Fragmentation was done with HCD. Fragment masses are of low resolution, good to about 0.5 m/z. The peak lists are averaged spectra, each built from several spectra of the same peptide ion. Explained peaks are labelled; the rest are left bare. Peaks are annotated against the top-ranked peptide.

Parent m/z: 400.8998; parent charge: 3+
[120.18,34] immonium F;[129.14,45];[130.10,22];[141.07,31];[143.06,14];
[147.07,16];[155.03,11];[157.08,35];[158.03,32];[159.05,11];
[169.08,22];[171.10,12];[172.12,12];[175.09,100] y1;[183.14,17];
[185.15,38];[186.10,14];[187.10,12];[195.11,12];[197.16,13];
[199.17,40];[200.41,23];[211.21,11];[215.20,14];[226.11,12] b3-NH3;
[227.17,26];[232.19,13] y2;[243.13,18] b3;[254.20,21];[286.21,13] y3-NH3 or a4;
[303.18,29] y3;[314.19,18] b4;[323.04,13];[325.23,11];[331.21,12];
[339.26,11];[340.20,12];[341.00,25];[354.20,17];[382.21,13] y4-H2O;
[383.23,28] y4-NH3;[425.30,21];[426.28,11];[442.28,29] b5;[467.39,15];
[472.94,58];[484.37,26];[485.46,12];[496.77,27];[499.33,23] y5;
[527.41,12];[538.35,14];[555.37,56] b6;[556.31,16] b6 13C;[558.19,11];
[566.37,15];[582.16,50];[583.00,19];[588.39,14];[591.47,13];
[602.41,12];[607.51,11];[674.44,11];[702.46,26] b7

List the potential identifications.
KGGAQLFVPAGR, probability 99%

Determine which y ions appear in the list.
y1, y2, y3 and y5.

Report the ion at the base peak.
You are looking at y1 at m/z 175.09, which corresponds to the last residue (R), charge 1+.

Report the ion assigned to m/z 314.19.
The signal at m/z 314.19 corresponds to b4, namely the first 4 residues (KGGA), charge 1+.

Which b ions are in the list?
b3, b4, b5, b6 and b7.